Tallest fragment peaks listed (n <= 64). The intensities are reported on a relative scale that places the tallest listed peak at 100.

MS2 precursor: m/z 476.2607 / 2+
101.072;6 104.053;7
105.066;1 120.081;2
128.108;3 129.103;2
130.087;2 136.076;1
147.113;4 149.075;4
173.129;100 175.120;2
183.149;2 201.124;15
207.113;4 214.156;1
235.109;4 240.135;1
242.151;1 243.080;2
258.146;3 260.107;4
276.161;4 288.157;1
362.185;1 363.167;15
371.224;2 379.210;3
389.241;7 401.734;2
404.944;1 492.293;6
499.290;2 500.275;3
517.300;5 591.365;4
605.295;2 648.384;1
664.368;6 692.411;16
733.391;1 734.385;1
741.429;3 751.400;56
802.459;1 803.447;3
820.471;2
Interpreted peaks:
- y1, 147.113
- y3, 389.241
- y4, 517.300
- y5, 664.368
- y6, 751.400
- b2, 201.124
- b3, 288.157
- y1-H2O, 129.103
- y1-NH3, 130.087
- y2-H2O, 258.146
- y4-H2O, 499.290
- y4-NH3, 500.275
- y6-H2O, 733.391
- a2, 173.129
- int SF-CO, 207.113
- int QI-CO, 214.156
- int SF, 235.109
- int QI, 242.151
- int SFQ, 363.167
- immonium Q, 101.072
- immonium F, 120.081
Best hit: SISFQIEK, probability 0.99
Modifications: none
Calculated monoisotopic mass: 950.5073 Da
Error: -0.5 ppm
Protein match: Semenogelin-2 (SEMG2, Q02383)
Location: 493-500
Protein's organism: Homo sapiens
Residues whose order the peaks leave open: S1-I2, I6-E7

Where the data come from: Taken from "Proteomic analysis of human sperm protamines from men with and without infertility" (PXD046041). The sample material stems from Homo sapiens. The study assesses protamine isoforms and post-translational modifications in human sperm to find how they differ in infertile men with reduced sperm motility or low sperm count. Sperm from fertile normozoospermic men, infertile asthenozoospermic men and infertile oligoasthenoteratozoospermic men were analysed by top-down and bottom-up LC-MS. These bottom-up runs digest gel-isolated protamine bands with trypsin, chymotrypsin or elastase. Sample conditions: material: sperm; extract: acid-extracted protamines, gel bands of protamine 1 and 2. The digest was prepared with trypsin. Measured on Orbitrap Fusion Lumos.